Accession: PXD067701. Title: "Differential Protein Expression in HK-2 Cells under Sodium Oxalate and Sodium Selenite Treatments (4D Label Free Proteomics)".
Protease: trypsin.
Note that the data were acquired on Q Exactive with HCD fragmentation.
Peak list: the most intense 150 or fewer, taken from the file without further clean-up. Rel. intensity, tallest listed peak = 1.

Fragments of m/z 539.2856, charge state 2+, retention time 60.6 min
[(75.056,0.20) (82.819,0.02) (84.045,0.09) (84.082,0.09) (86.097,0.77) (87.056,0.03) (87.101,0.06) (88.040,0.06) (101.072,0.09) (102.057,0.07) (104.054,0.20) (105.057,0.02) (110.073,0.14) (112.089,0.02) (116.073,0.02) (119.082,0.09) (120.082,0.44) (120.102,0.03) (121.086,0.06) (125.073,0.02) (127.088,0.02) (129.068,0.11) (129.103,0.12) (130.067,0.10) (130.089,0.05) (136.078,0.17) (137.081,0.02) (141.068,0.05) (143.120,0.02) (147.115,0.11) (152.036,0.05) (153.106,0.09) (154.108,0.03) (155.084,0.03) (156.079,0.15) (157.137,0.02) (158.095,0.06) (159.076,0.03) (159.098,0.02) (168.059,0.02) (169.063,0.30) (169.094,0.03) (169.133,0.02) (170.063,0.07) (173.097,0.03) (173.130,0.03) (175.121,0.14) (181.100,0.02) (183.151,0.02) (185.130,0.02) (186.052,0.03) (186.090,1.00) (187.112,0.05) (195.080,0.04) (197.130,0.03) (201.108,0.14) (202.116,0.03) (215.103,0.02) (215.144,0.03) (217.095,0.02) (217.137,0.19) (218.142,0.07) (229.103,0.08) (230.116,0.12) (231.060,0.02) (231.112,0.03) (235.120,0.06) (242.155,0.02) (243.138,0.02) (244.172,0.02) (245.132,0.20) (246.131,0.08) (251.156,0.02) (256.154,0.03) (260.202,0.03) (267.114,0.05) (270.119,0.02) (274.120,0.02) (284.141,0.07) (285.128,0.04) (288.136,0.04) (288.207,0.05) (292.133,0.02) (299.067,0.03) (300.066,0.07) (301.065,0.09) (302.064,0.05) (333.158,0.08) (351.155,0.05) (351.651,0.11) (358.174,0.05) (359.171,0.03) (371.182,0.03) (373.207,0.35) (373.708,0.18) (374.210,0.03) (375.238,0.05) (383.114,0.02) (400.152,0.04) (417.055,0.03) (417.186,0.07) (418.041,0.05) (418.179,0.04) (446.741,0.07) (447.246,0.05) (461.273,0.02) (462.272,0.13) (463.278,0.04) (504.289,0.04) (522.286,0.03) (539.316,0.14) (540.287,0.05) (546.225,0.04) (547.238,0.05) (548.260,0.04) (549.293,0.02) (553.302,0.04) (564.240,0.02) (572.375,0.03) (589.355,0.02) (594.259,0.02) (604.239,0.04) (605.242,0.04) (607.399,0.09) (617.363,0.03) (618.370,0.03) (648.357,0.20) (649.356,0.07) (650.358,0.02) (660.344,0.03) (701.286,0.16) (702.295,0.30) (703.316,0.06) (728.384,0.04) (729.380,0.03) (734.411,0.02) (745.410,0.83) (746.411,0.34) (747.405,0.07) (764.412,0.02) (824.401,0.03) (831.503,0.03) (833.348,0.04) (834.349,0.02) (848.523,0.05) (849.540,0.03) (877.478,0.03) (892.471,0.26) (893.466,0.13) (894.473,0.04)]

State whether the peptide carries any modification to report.
No modification to report.

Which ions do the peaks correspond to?
y1 +R 175.121, y2 +L 288.207, y3 +S 375.238, y4 +S 462.272, y5 +W 648.357, y6 +P 745.410, y6^2 373.207, y7 +F 892.471, y7^2 446.741, b2 +GQ 186.090, b3 +F 333.158, b6 +PWS 703.316, y6-17 728.384, b2-17 169.063, a2 158.095, int FP-28 217.137, int FP 245.132, int WS 274.120, int PW 284.141, imm(Q-17) 84.045, imm(L/I) 86.097, imm(Q) 101.072, imm(R-17) 112.089, imm(F) 120.082, imm(L/I) M+1 87.101, imm(F) M+1 121.086, a2 M+1 159.098, int FP-28 M+1 218.142, y6^2 M+1 373.708, y6^2 M+2 374.210, y7^2 M+1 447.246, y4 M+1 463.278, y5 M+1 649.356, y5 M+2 650.358, y6 M+1 746.411

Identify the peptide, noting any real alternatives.
GQFPWSSLR
P(correct): 0.99

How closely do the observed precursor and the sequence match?
theoretical_mz=539.2774; error=+15.1 ppm.

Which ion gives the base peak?
m/z 186.090 corresponds to b2, i.e. the first 2 residues (GQ), charge 1+.

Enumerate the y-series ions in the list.
y1, y2, y3, y4, y5, y6 and y7.